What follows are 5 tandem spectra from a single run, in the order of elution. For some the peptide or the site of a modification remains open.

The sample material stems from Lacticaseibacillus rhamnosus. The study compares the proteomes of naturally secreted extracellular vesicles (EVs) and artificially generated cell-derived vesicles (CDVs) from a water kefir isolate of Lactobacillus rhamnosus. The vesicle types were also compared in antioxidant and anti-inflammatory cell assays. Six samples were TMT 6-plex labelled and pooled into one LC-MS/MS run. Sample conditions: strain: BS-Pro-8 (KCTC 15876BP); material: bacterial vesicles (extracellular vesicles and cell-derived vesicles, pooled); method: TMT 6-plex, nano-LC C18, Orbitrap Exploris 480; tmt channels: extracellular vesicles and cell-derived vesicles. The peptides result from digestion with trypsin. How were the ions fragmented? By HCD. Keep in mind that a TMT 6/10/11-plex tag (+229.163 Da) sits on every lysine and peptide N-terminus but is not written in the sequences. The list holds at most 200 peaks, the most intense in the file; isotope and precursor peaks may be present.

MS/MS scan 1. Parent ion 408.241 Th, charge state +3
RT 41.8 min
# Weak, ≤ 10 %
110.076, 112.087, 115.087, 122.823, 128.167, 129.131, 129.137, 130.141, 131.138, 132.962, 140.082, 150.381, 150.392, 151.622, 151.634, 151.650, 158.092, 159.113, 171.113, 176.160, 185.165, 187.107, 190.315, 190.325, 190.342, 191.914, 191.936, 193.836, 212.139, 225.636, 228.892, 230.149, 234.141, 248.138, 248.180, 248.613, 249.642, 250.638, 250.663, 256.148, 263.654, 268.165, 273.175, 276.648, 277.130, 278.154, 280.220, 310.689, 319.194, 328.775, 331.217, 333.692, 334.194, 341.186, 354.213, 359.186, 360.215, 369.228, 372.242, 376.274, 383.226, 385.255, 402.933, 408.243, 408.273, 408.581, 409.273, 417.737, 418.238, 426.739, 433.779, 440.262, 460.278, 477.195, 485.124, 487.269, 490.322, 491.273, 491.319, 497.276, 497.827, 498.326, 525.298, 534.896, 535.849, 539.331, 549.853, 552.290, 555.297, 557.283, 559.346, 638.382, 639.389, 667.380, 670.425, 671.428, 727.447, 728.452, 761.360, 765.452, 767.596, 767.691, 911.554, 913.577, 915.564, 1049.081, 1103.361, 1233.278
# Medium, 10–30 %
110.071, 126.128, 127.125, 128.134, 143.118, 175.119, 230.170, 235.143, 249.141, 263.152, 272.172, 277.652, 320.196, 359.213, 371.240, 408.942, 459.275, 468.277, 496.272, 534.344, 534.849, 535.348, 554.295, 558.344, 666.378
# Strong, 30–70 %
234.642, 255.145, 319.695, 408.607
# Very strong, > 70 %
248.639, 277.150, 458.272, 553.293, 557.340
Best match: EHGIVSVPR
Certainty: 99%
Calculated monoisotopic mass: 1221.7033 Da
Measured neutral mass: 1221.701 Da
Residues the ladder does not order: none
Assigned peaks: 553.293 [b3]; 458.272 [y4]; 557.340 [y5]; 248.639 [b2^2]; 277.150 [b3^2]; 255.145 [y2-NH3]; 359.213 [b1]; 272.172 [y2]; 554.295 [b3+i]; 558.344 [y5+i]; 459.275 [y4+i]; 249.141 [b2^2+i]; 110.071 [immonium H]; 127.125 [reporter]; 666.378 [b4]; 126.128 [reporter]; 128.134 [reporter]; 143.118 [internal GI-CO]; 277.652 [b3^2+i]; 175.119 [y1]; 496.272 [b2]; 230.170 [tag ion]; 371.240 [y3]; 468.277 [a2]; 670.425 [y6]; 333.692 [b4^2]; 727.447 [y7]; 131.138 [reporter]; 129.131 [reporter]; 130.141 [reporter]; 638.382 [a4]; 331.217 [a1]; 417.737 [b6-H2O^2]; 667.380 [b4+i]; 497.276 [b2+i]; 256.148 [y2-NH3+i]; 171.113 [internal GI]; 360.215 [b1+i]; 728.452 [y7+i]; 539.331 [y5-H2O]; 525.298 [a3]; 383.226 [b5^2]; 158.092 [y1-NH3]; 159.113 [internal VS-CO]; 187.107 [internal VS]; 354.213 [y3-NH3]; 555.297 [b3+2i]; 559.346 [y5+2i]; 278.154 [b3^2+2i]; 671.428 [y6+i]; 408.581 [precursor^3+i]; 639.389 [a4+i]; 273.175 [y2+i]; 334.194 [b4^2+i]; 418.238 [b6-H2O^2+i]; 408.243 [precursor^3]; 249.642 [b2^2+2i]; 372.242 [y3+i]; 112.087 [immonium R-NH3]; 765.452 [b5]; 426.739 [b6^2]; 440.262 [y4-H2O]; 460.278 [y4+2i]; 129.137 [reporter]

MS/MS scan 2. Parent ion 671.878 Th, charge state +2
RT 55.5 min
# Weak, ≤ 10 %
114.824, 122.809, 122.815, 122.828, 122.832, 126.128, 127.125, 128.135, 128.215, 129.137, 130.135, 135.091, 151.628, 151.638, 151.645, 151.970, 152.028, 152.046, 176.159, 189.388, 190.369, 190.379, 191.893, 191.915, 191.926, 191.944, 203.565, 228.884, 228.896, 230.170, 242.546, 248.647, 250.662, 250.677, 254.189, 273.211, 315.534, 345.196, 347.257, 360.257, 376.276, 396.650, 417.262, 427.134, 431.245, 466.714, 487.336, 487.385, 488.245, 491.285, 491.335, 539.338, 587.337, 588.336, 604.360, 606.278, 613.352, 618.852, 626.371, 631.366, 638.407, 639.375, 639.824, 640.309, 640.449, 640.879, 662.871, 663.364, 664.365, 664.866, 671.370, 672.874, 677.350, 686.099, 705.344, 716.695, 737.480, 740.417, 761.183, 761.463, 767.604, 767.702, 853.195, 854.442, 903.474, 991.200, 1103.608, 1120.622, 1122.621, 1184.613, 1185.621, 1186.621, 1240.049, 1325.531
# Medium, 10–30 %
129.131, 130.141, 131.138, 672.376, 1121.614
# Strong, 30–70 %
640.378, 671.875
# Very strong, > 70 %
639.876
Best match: DNM(ox)VVYK
Certainty: 90%
Calculated monoisotopic mass: 1341.7368 Da
Measured neutral mass: 1341.741 Da
Residues the ladder does not order: N2-M3
Assigned peaks: 639.876 [precursor-CH4SO^2]; 640.378 [precursor-CH4SO^2+i]; 671.875 [precursor^2]; 672.376 [precursor^2+i]; 129.131 [reporter]; 131.138 [reporter]; 130.141 [reporter]; 230.170 [tag ion]; 539.338 [y2]; 638.407 [y3]; 126.128 [reporter]; 740.417 [b5-CH4SO]; 128.135 [reporter]; 431.245 [a2]; 127.125 [reporter]; 663.364 [precursor-NH3^2]; 662.871 [precursor-H2O^2]; 376.276 [y1]; 345.196 [b1]; 640.879 [precursor-CH4SO^2+2i]; 737.480 [y4]; 705.344 [b4]; 903.474 [b6-CH4SO]; 677.350 [a4]; 606.278 [b3]; 672.874 [precursor^2+2i]; 130.135 [reporter]; 129.137 [reporter]

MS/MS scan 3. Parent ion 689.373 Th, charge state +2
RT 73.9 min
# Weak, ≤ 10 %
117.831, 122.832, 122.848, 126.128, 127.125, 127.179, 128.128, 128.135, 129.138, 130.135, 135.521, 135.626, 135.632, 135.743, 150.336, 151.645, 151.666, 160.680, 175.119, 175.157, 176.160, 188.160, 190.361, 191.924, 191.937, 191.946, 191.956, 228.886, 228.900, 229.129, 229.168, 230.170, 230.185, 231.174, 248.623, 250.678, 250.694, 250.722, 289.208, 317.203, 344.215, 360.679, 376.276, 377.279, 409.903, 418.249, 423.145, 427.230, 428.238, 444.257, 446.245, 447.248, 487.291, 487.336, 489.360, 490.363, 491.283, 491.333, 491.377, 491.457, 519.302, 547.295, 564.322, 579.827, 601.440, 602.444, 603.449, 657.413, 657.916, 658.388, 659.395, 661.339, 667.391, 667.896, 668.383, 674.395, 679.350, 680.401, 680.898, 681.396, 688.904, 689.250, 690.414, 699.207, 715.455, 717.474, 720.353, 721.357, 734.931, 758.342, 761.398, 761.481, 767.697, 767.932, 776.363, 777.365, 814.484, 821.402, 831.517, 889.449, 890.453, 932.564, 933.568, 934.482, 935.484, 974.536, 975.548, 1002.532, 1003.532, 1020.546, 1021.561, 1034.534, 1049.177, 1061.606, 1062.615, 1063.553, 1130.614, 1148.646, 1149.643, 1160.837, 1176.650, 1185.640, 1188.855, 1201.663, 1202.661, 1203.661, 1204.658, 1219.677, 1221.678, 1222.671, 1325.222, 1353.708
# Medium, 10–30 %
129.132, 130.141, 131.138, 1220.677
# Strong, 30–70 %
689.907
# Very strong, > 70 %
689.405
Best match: NFNDTLPTAR
Certainty: 90%
Calculated monoisotopic mass: 1376.7251 Da
Measured neutral mass: 1376.731 Da
Residues the ladder does not order: N3-D4, P7-A9
Assigned peaks: 130.141 [reporter]; 131.138 [reporter]; 129.132 [reporter]; 230.170 [tag ion]; 658.388 [y6]; 130.135 [reporter]; 720.353 [b4]; 128.135 [reporter]; 934.482 [b6]; 175.119 [y1]; 127.125 [reporter]; 126.128 [reporter]; 821.402 [b5]; 427.230 [y4-NH3]; 344.215 [b1]; 659.395 [y6+i]; 129.138 [reporter]; 231.174 [tag ion+i]; 491.283 [b2]; 721.357 [b4+i]; 444.257 [y4]; 1034.534 [y9]; 935.484 [b6+i]; 229.129 [y2-NH3]; 428.238 [y4-NH3+i]; 128.128 [reporter]

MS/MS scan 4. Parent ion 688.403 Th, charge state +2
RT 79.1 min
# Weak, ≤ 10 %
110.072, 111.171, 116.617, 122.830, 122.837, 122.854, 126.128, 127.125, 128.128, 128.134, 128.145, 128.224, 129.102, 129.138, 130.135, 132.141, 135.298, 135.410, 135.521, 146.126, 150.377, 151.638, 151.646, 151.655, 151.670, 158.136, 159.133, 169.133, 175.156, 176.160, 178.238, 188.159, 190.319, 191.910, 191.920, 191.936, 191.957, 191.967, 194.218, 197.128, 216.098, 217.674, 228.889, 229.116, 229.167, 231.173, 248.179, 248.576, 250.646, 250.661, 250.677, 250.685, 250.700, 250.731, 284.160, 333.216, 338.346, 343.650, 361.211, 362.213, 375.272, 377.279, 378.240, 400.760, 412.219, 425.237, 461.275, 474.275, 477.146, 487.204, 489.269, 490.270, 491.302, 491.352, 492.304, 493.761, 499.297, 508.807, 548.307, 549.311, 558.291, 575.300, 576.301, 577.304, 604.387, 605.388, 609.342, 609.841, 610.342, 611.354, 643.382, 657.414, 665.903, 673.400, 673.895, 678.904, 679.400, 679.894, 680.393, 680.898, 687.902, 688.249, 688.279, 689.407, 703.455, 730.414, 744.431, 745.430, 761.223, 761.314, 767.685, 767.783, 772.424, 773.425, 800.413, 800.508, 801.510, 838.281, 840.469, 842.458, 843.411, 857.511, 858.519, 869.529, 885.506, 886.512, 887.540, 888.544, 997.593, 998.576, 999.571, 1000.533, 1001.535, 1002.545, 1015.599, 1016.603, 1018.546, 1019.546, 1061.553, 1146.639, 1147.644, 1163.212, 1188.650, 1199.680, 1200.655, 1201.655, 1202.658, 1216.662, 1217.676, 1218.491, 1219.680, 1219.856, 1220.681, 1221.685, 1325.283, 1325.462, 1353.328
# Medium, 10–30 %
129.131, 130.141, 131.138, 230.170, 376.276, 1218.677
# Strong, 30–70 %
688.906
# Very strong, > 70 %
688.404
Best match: MQSPVIDK
Certainty: 99%
Calculated monoisotopic mass: 1374.7947 Da
Measured neutral mass: 1374.791 Da
Residues the ladder does not order: none
Assigned peaks: 688.404 [precursor^2]; 688.906 [precursor^2+i]; 130.141 [reporter]; 129.131 [reporter]; 131.138 [reporter]; 376.276 [y1]; 230.170 [tag ion]; 800.508 [y5]; 576.301 [b3]; 1000.533 [b7]; 489.269 [b2]; 689.407 [precursor^2+2i]; 361.211 [b1]; 887.540 [y6]; 491.302 [y2]; 604.387 [y3]; 1001.535 [b7+i]; 333.216 [a1]; 772.424 [b5]; 679.894 [precursor-NH3^2]; 1015.599 [y7]; 801.510 [y5+i]; 679.400 [precursor-H2O^2]; 548.307 [a3]; 885.506 [b6]; 461.275 [a2]; 998.576 [y7-NH3]; 377.279 [y1+i]; 127.125 [reporter]; 128.134 [reporter]; 126.128 [reporter]; 744.431 [a5]; 1016.603 [y7+i]; 577.304 [b3+i]; 130.135 [reporter]; 490.270 [b2+i]; 231.173 [tag ion+i]; 773.425 [b5+i]; 680.393 [precursor-NH3^2+i]; 888.544 [y6+i]; 886.512 [b6+i]; 605.388 [y3+i]; 549.311 [a3+i]; 857.511 [a6]; 132.141 [reporter+i]; 362.213 [b1+i]; 703.455 [y4]; 999.571 [y7-NH3+i]; 128.128 [reporter]; 284.160 [internal SPV]; 997.593 [y7-H2O]; 492.304 [y2+i]; 558.291 [b3-H2O]; 1002.545 [b7+2i]; 425.237 [internal PVID]; 474.275 [y2-NH3]; 169.133 [internal PV-CO]; 197.128 [internal PV]; 745.430 [a5+i]; 129.138 [reporter]; 400.760 [y5^2]; 412.219 [internal QSPV]; 858.519 [a6+i]; 499.297 [y7-H2O^2]; 869.529 [y6-H2O]; 680.898 [precursor-NH3^2+2i]; 216.098 [internal QS]

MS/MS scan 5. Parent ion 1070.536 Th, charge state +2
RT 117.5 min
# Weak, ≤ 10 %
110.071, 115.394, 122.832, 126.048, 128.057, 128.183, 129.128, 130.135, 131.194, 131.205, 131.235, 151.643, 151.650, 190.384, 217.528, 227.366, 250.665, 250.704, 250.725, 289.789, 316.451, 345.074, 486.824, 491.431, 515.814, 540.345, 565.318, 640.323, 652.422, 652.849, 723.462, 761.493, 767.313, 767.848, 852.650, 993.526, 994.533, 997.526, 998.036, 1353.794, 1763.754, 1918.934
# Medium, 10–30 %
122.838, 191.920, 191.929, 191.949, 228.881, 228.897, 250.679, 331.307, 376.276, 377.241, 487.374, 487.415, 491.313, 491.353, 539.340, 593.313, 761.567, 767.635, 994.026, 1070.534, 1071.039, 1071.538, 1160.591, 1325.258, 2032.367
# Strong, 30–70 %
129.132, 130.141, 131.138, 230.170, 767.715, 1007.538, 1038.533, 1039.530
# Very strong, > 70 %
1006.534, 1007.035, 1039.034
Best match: FSEM(ox)GM(ox)MVNEAIYK
Certainty: 30%
Not ruled out: FSEMGM(ox)M(ox)VNEAIYK (prob. 30%); FSEM(ox)GMM(ox)VNEAIYK (prob. 25%)
Measured neutral mass: 2139.057 Da
Assigned peaks for the first candidate: 1039.034 [precursor-CH4SO^2+i]; 1038.533 [precursor-CH4SO^2]; 130.141 [reporter]; 1039.530 [precursor-CH4SO^2+2i]; 129.132 [reporter]; 230.170 [tag ion]; 131.138 [reporter]; 539.340 [y2]; 1071.039 [precursor^2+i]; 1071.538 [precursor^2+2i]; 1070.534 [precursor^2]; 376.276 [y1]; 593.313 [b3]; 377.241 [b1]; 565.318 [a3]; 723.462 [y4]; 652.422 [y3]; 540.345 [y2+i]; 129.128 [reporter]; 130.135 [reporter]